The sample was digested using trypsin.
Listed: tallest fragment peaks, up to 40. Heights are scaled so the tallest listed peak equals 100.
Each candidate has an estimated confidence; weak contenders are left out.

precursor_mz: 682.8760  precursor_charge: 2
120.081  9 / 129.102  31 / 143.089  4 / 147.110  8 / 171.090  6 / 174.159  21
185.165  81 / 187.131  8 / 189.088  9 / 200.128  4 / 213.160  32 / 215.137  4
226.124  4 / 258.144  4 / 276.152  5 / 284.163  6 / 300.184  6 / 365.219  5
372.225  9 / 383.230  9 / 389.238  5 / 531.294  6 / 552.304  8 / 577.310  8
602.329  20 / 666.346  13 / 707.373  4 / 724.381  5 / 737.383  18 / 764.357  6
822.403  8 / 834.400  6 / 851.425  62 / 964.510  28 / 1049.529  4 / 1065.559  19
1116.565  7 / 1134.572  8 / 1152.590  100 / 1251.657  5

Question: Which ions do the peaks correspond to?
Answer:
mz,ion
147.110,y1
276.152,y2
389.238,y3
552.304,y4
666.346,y5
737.383,y6
851.425,y7
964.510,y8
1065.559,y9
1152.590,y10
1251.657,y11
213.160,b2
129.102,y1-H2O
258.144,y2-H2O
834.400,y7-NH3
1134.572,y10-H2O
383.230,b4-H2O
185.165,a2
189.088,int. ST
215.137,int. TI

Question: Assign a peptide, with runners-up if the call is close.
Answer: LVSTINANYLEK (confidence 99%)

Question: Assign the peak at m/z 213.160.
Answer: m/z 213.160 is labelled b2, which refers to the first 2 residues (LV), charge 1+.

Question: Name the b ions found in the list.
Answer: b2.

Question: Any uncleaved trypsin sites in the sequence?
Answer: There are none.

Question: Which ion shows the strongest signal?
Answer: Ion y10 is the peak at m/z 1152.590: the last 10 residues (STINANYLEK), charge 1+.